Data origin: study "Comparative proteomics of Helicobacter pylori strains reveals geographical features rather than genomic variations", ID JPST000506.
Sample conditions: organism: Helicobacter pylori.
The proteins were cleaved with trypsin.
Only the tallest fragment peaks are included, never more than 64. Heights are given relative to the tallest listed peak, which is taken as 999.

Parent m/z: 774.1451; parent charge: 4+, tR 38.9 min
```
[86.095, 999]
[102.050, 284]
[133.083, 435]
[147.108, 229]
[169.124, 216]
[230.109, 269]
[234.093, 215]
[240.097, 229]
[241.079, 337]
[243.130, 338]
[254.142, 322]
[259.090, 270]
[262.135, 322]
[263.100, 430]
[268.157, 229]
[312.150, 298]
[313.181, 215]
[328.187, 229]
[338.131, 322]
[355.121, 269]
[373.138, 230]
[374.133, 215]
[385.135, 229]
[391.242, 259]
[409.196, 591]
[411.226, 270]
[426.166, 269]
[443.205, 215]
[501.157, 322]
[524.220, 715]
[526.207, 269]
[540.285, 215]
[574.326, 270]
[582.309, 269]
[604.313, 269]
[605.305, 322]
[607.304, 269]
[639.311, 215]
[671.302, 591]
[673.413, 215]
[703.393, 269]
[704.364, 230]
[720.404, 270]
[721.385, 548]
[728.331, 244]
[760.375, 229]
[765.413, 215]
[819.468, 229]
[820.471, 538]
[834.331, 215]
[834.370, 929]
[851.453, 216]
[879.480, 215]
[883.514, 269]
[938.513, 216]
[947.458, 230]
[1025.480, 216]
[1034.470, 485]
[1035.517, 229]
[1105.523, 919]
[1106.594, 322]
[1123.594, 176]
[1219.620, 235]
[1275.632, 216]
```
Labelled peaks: 86.095 [imm. L/I]; 147.108 [y1]; 230.109 [a2]; 240.097 [b2-18]; 241.079 [b2-17]; 243.130 [internal-IE]; 259.090 [internal-EE]; 262.135 [y2]; 263.100 [internal-FD]; 328.187 [internal-VVE]; 338.131 [b3-17]; 409.196 [y3]; 411.226 [internal-PAIE]; 426.166 [internal-YFD]; 524.220 [y4]; 604.313 [b6-18]; 605.305 [b6-17]; 671.302 [y5]; 703.393 [b7-18]; 704.364 [b7-17]; 721.385 [b7]; 834.370 [y6]; 938.513 [b18^2]; 947.458 [y7]; 1034.470 [y8]; 1105.523 [y9]; 1275.632 [b12]
Ranked matches:
#1 QEPAPVVEEKPAIESGTIIASIYFDFDK, 0.90
Formula: C142H217N31O46 | Explained intensity: 54%